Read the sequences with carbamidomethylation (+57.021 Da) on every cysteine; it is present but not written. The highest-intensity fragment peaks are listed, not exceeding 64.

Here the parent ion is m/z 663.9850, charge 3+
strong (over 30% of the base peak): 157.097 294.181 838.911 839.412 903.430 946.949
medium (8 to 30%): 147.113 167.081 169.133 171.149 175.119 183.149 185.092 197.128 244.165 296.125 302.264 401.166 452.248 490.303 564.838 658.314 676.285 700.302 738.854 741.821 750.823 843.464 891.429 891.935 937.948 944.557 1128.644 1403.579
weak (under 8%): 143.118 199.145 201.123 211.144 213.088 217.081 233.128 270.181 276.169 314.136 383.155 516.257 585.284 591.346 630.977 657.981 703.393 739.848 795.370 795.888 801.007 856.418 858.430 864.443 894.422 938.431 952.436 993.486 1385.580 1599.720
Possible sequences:
1. PSESLPRDDEGSETPVFK (confidence 99%)
Modifications: none; Share of listed intensity explained: 69%; Backbone bonds with an ion: 12 of 17; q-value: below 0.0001; From protein: Uncharacterized protein (Esi_0306_0006, D7FWH3); Protein positions: 2-19; Observed mass: 1988.933 Da; Order not shown by the fragments: P6-D9, G11-E13
Peak assignments:
y1	147.113
y2	294.181
y3++	197.128
y4	490.303
y5	591.346
y8	864.443
y9	993.486
y13++	738.854
y15++	838.911
y16++	903.430
y17++	946.949
b2	185.092
b3	314.136
b4	401.166
b13++	700.302
b14++	750.823
y2-H2O	276.169
y16-H2O++	894.422
y17-H2O++	937.948
y17-NH3++	938.431
b2-H2O	167.081
b3-H2O	296.125
b4-H2O	383.155
b14-H2O++	741.821
a2	157.097
parent-H2O+++	657.981
parent-NH3+++	658.314
internal LP-CO	183.149
internal SL	201.123
internal LP	211.144
internal SE	217.081
y15++ isotope	839.412

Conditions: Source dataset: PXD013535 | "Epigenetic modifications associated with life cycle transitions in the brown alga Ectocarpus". Organism(s): Ectocarpus siliculosus. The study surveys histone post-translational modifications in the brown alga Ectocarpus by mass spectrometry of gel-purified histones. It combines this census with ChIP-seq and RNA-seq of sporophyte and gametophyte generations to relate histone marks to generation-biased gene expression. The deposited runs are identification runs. Sample details: strain: Ec32; material: histones from isolated nuclei; extract: acid-extracted histones, SDS-PAGE gel band, protease digest. Digested with trypsin. Instrument: Q Exactive HF-X; fragmentation: HCD.